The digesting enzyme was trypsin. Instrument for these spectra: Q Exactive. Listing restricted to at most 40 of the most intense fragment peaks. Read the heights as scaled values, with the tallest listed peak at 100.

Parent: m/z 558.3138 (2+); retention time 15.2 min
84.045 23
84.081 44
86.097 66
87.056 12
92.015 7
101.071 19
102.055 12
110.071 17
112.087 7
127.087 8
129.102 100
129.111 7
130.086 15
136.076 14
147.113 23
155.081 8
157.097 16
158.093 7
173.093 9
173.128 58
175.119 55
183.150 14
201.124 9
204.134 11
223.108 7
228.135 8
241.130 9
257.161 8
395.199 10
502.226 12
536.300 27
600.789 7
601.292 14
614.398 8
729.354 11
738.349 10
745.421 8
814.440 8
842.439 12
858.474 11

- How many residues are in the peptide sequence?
  The peptide is 9 residues long.

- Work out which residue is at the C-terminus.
  Arginine, written R.

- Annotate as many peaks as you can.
  84.045 (Imm-E-H2O), 86.097 (Imm-L/I), 101.071 (Imm-Q), 102.055 (Imm-E), 112.087 (Imm-R-NH3), 158.093 (y1-NH3), 175.119 (y1), 241.130 (b2-NH3), 257.161 (y2-NH3), 502.226 (b4), 601.292 (b5), 614.398 (y5), 729.354 (b6), 814.440 (a7), 842.439 (b7), 858.474 (y7)

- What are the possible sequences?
  TRDEVQIVR
ID confidence: almost certain

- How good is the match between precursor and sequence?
  The calculated value is m/z 558.3120, and the resulting error is +3.2 ppm.

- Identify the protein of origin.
  Probable pyruvate dehydrogenase E1 component subunit alpha, mitochondrial (LOC103511856, A0A3Q0IYK2), residues 161 to 169.

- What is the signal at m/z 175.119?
  The peak at m/z 175.119 comes from y1, that is, the last residue (R), charge 1+.